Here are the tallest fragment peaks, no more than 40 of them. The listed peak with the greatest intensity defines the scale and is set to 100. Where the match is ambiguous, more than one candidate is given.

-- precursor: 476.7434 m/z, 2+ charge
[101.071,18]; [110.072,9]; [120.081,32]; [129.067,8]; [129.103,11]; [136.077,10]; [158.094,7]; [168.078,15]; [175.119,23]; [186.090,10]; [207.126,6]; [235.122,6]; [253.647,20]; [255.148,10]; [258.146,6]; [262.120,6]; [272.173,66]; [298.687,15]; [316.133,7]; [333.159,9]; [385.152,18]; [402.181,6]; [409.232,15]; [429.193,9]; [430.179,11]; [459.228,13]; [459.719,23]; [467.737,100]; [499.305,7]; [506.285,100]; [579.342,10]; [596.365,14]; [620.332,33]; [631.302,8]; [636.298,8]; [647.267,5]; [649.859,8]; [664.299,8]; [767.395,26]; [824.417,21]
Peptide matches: {"QGFNPHPR": "99%"}
Modified residues: none | Formula: C42H61N15O11 | Calculated mass: 951.4675 Da | Mass error: +5.0 ppm | Cleavages seen: 7 of 7 | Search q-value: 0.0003 | Neutral mass: 951.472 Da | Termini: one end was not made by the enzyme
Interpreted peaks:
175.12	y1
272.17	y2
409.23	y3
506.29	y4
253.65	y4^2+
620.33	y5
767.40	y6
824.42	y7
186.09	b2
333.16	b3
255.15	y2-17
168.08	b2-18
316.13	b3-17
429.19	b4-18
430.18	b4-17
101.07	a1
158.09	a2
467.74	precursor-18^2+
207.13	int. PH-28
235.12	int. PH
262.12	int. FN
110.07	imm H
120.08	imm F

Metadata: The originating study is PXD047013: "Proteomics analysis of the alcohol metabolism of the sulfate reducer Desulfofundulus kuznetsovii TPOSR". Material from Desulfofundulus sp. TPOSR was analysed. Sample conditions: strain: TPOSR (DSM 110707); genome: GCF_011393055.1; material: cells; treatment: lactate (20 mM) as electron donor; time: mid-exponential phase. Proteolytic enzyme: trypsin. Measured on Orbitrap Exploris 480 (HCD).